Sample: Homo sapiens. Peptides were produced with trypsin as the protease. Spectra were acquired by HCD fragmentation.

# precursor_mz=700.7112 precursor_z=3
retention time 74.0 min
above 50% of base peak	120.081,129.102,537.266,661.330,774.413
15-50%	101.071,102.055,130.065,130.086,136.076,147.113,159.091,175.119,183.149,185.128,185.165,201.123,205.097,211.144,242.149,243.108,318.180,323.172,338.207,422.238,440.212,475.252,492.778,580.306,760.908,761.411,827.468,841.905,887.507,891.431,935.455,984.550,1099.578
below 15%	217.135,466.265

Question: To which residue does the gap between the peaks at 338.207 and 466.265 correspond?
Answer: Peak-to-peak difference 128.058; matches glutamine (Q), residue mass 128.059.

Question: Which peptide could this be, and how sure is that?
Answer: [Gln->pyro-Glu]-QLLQNPPAGVDPIIWEQAK
Confidence: very strong

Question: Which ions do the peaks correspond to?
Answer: y1 = 147.11, y4 = 475.25, y5 = 661.33, y8 = 984.55, y8++ = 492.78, y9 = 1099.58, y14++ = 760.91, b3 = 338.21, b4 = 466.27, b5 = 580.31, b7 = 774.41, y1-H2O = 129.10, y1-NH3 = 130.09, y2-NH3 = 201.12, int(PPAG) = 323.17, int(PPAGV) = 422.24, int(PAGVD) = 440.21, int(PPAGVD) = 537.27, Q immonium = 101.07, E immonium = 102.06, W immonium = 159.09, y14++ M+1 = 761.41

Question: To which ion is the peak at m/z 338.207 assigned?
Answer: mz=338.207; ion=b3; description=the first 3 residues (QLL), charge 1+

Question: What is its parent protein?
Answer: Nucleoporin p54 (NUP54, Q7Z3B4), residues 295 to 313.

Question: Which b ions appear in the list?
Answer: b3, b4, b5 and b7.